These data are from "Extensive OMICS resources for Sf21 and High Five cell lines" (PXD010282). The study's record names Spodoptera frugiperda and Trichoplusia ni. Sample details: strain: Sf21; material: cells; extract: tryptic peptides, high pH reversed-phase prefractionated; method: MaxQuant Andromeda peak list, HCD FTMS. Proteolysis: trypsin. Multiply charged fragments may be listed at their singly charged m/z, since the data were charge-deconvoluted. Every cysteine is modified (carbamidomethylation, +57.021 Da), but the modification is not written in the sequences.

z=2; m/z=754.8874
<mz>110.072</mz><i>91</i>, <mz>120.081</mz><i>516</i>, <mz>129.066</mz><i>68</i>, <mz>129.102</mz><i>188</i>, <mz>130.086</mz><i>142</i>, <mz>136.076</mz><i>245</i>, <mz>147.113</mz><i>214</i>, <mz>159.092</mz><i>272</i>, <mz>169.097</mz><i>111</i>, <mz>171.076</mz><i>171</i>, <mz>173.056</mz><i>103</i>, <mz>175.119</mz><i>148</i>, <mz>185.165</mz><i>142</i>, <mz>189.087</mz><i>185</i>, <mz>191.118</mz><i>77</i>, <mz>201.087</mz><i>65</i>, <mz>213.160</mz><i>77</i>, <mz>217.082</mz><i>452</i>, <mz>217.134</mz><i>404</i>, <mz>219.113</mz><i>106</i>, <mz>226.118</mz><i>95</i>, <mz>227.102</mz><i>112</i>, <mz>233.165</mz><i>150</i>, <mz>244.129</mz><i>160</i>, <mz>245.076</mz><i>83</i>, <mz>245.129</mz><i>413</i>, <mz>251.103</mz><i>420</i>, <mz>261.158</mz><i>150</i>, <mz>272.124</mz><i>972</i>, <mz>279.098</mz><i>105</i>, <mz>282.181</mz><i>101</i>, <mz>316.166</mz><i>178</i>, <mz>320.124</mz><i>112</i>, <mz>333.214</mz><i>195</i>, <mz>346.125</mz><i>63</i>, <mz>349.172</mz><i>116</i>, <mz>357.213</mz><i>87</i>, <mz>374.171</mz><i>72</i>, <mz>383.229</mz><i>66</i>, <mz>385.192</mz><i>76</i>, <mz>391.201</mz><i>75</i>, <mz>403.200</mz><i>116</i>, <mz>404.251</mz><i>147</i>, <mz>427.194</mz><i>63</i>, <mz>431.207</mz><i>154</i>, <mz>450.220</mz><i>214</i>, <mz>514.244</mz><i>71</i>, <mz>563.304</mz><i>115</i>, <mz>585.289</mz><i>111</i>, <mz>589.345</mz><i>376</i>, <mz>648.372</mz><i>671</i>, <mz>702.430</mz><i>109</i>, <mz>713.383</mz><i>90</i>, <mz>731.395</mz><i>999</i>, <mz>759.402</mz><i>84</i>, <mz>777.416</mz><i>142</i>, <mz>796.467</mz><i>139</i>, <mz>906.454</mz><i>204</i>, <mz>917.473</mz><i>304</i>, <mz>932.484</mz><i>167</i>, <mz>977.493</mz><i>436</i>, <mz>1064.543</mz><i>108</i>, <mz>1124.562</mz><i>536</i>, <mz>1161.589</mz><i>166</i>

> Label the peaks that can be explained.
ion	m/z
F immonium	120.081
y1-H2O	129.102
y1-NH3	130.086
y1	147.113
b2	173.056
a3	244.129
b3	272.124
int PFA	316.166
y3	333.214
int EPF	374.171
int PFAS	403.200
y4	404.251
y6	648.372
y7-H2O	759.402
y7	777.416
y8	906.454
y9	977.493
y10	1124.562

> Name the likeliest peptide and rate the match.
{"GDVIFAEEPFASVK": 0.99}

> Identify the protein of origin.
SET and MYND domain-containing protein 4 isoform X1 (LOC118262010, A0A9R0CTM2, Spodoptera frugiperda), residues 262 to 275 (shared; other genes: 1).

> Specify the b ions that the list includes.
b2 and b3.